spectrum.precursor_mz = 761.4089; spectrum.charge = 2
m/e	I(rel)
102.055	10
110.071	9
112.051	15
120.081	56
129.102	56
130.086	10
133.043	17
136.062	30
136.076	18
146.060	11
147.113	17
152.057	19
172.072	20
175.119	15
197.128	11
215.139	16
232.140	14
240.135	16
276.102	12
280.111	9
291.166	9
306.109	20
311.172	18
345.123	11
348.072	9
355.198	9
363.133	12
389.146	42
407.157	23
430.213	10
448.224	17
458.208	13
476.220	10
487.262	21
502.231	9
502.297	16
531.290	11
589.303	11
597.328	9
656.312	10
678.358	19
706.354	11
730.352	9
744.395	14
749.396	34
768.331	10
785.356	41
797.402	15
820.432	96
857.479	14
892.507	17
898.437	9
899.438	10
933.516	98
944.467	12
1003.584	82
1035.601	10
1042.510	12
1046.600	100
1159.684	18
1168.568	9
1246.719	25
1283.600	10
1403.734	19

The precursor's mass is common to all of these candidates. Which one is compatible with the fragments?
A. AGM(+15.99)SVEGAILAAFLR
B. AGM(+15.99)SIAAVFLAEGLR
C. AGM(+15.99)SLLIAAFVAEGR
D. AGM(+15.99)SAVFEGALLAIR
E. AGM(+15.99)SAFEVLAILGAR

Option C. Tally of matched b and y ions: 5 for A, 7 for B, 14 for C, 5 for D and 5 for E.

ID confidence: near certain
Peaks accounted for: 1046.600 [y10+] | 933.516 [y9+] | 820.432 [y8+] | 120.081 [imm. F] | 749.396 [y7+] | 1246.719 [y12+] | 678.358 [y6+] | 1159.684 [y11+] | 448.224 [a5+] | 175.119 [y1+] | 232.140 [y2+] | 458.208 [b5-H2O+] | 363.133 [b4+] | 276.102 [b3+] | 589.303 [b6+] | 531.290 [y5+] | 345.123 [b4-H2O+] | 102.055 [imm. E] | 476.220 [b5+]